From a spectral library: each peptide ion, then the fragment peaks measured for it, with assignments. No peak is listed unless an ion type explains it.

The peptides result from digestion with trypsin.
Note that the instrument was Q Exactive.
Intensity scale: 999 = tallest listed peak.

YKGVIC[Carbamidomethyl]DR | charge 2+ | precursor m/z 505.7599
```text
m/z 112.087 intensité 28 "imm R-NH3"
m/z 129.103 intensité 999 "GV-CO internal"
m/z 133.043 intensité 15 "imm C(cam)"
m/z 136.076 intensité 199 "imm Y"
m/z 157.098 intensité 16 "GV internal"
m/z 175.119 intensité 226 "y1"
m/z 270.182 intensité 20 "GVI internal"
m/z 274.121 intensité 13 "IC[Carbamidomethyl] internal"
m/z 275.139 intensité 15 "b2-NH3"
m/z 276.066 intensité 15 "C[Carbamidomethyl]D internal"
m/z 292.164 intensité 21 "b2"
m/z 433.149 intensité 97 "y3-NH3"
m/z 450.177 intensité 43 "y3"
m/z 563.261 intensité 109 "y4"
m/z 662.330 intensité 29 "y5"
m/z 702.322 intensité 17 "y6-NH3"
m/z 719.350 intensité 899 "y6"
m/z 830.412 intensité 23 "y7-NH3"
m/z 847.448 intensité 69 "y7"
```
Match probability: 99%

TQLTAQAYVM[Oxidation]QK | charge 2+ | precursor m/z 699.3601
```text
m/z 101.071 intensité 136 "imm Q"
m/z 129.103 intensité 107 "y1-H2O"
m/z 130.086 intensité 22 "y1-NH3"
m/z 136.076 intensité 89 "imm Y"
m/z 147.113 intensité 47 "y1"
m/z 173.092 intensité 20 "TA internal"
m/z 187.144 intensité 25 "LT-CO internal"
m/z 197.129 intensité 60 "LT-H2O internal"
m/z 200.103 intensité 67 "AQ internal"
m/z 202.119 intensité 63 "a2"
m/z 207.113 intensité 24 "AY-CO internal"
m/z 212.103 intensité 98 "b2-H2O"
m/z 215.139 intensité 72 "LT internal"
m/z 230.114 intensité 999 "b2"
m/z 235.108 intensité 46 "AY internal"
m/z 257.161 intensité 58 "y2-H2O"
m/z 258.146 intensité 77 "y2-NH3"
m/z 271.140 intensité 43 "AQA internal"
m/z 275.171 intensité 61 "y2"
m/z 276.101 intensité 40 "M[Oxidation]Q internal"
m/z 301.151 intensité 54 "TAQ internal"
m/z 326.173 intensité 28 "b3-NH3"
m/z 334.178 intensité 22 "AYV internal"
m/z 343.198 intensité 93 "b3"
m/z 358.209 intensité 171 "y3-CH4SO"
m/z 363.166 intensité 27 "QAY internal"
m/z 372.187 intensité 37 "TAQA internal"
m/z 422.207 intensité 269 "y3"
m/z 426.233 intensité 32 "b4-H2O"
m/z 457.276 intensité 99 "y4-CH4SO"
m/z 521.278 intensité 112 "y4"
m/z 684.336 intensité 108 "y5"
m/z 691.378 intensité 128 "y6-CH4SO"
m/z 755.379 intensité 110 "y6"
m/z 819.432 intensité 39 "y7-CH4SO"
m/z 890.471 intensité 106 "y8-CH4SO"
m/z 954.456 intensité 52 "y8"
m/z 991.522 intensité 121 "y9-CH4SO"
m/z 1055.515 intensité 69 "y9"
m/z 1104.605 intensité 122 "y10-CH4SO"
m/z 1168.589 intensité 60 "y10"
```
Match probability: 99%

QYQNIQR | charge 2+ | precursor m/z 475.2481
```text
m/z 101.070 intensité 660 "a1"
m/z 112.088 intensité 63 "imm R-NH3"
m/z 136.076 intensité 999 "imm Y"
m/z 158.093 intensité 83 "y1-NH3"
m/z 175.119 intensité 794 "y1"
m/z 264.135 intensité 119 "a2"
m/z 274.118 intensité 289 "b2-H2O"
m/z 275.102 intensité 60 "b2-NH3"
m/z 286.152 intensité 306 "y2-NH3"
m/z 303.177 intensité 426 "y2"
m/z 416.263 intensité 167 "y3"
m/z 466.242 intensité 73 "precursor-H2O++"
m/z 516.217 intensité 105 "b4-H2O"
m/z 530.305 intensité 716 "y4"
m/z 641.341 intensité 361 "y5-NH3"
m/z 658.365 intensité 871 "y5"
```
Match probability: 99%